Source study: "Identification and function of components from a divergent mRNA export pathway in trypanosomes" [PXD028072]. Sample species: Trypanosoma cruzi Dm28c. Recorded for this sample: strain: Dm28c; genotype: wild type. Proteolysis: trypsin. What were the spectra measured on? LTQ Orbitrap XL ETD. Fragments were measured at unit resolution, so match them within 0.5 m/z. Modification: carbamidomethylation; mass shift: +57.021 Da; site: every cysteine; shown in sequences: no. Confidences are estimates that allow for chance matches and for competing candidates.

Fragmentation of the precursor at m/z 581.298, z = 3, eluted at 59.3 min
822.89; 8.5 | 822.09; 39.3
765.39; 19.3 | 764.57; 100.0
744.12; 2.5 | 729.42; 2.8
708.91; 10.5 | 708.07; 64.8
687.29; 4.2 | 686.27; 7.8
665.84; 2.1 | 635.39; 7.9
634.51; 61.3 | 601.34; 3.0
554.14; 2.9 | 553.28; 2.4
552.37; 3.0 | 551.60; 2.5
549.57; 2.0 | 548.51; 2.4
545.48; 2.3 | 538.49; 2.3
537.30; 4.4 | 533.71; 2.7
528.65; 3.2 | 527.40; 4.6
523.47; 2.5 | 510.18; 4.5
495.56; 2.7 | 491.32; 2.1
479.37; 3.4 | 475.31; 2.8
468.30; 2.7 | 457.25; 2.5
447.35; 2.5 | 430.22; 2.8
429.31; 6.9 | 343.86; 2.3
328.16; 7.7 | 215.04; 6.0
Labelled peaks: 686.27 = y6; 479.37 = y8^2 +RD; 634.51 = y10^2 +FY; 708.07 = y11^2 +F; 764.57 = y12^2 +L; 822.09 = y13^2 +D; 215.04 = b2 +VD; 328.16 = b3 +L; 475.31 = b4 +F; 457.25 = b4-H2O; 687.29 = y6 iso1
Candidate: VDLFFYRDPEEALK (strong)
Modified residues: none
Formula: C82H120N18O24
Monoisotopic mass: 1740.8723 Da
Observed mass: 1740.872 Da
Order not fixed by the main ion series: F5-Y6, R7-D8, P9-K14